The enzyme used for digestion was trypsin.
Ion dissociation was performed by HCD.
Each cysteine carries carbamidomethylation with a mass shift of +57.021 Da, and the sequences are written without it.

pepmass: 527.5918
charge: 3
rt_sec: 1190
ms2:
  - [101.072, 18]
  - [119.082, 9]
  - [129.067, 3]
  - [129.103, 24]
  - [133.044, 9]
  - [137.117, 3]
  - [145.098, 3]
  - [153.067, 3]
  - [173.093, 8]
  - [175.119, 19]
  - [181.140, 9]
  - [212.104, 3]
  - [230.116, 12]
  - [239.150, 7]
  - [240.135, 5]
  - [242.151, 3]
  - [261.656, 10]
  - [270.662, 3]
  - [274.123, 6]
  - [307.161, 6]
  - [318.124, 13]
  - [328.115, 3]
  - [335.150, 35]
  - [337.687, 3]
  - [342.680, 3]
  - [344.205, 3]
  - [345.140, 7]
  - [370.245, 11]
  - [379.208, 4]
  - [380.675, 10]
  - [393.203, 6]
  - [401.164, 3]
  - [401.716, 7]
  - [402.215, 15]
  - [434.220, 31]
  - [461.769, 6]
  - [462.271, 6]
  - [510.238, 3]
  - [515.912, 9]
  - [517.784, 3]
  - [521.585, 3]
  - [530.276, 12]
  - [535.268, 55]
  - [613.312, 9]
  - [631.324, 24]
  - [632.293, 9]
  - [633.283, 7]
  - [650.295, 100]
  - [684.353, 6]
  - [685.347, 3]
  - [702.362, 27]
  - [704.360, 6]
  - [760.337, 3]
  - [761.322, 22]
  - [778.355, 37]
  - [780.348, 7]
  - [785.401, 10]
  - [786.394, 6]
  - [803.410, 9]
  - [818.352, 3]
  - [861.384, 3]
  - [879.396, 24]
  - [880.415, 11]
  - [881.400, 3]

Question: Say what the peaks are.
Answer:
| m/z | ion |
|---|---|
| 650.30 | y5 |
| 535.27 | y4 |
| 778.36 | y6 |
| 335.15 | y2 |
| 434.22 | y3 |
| 702.36 | b6 |
| 631.32 | b5 |
| 879.40 | y7 |
| 761.32 | y6-17 |
| 175.12 | y1 |
| 101.07 | immonium Q |
| 318.12 | y2-17 |
| 530.28 | b4 |
| 230.12 | internal-TQ |
| 370.25 | b3 |
| 380.68 | y6-18(2+) |
| 785.40 | b7-18 |
| 613.31 | b5-18 |
| 133.04 | immonium C(cam) |
| 803.41 | b7 |
| 173.09 | internal-TA |
| 239.15 | b2-18 |
| 345.14 | internal-TQD |
| 393.20 | b7-18(2+) |
| 307.16 | b5-18(2+) |
| 684.35 | b6-18 |
| 274.12 | internal-LC |
| 240.14 | b2-17 |
| 342.68 | b6-18(2+) |
| 212.10 | internal-TQ-18 |
| 521.59 | p-18(3+) |
| 861.38 | y7-18 |
| 145.10 | internal-TA-28 |
| 760.34 | y6-18 |
| 242.15 | internal-QL |

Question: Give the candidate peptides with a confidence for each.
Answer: KQLCTATQDTVCR
Est. probability: 99%
Next best: -

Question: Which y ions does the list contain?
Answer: y1, y2, y3, y4, y5, y6 and y7.

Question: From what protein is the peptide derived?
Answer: Tumor necrosis factor receptor superfamily member 4 (TNFRSF4, P43489), residues 96 to 108.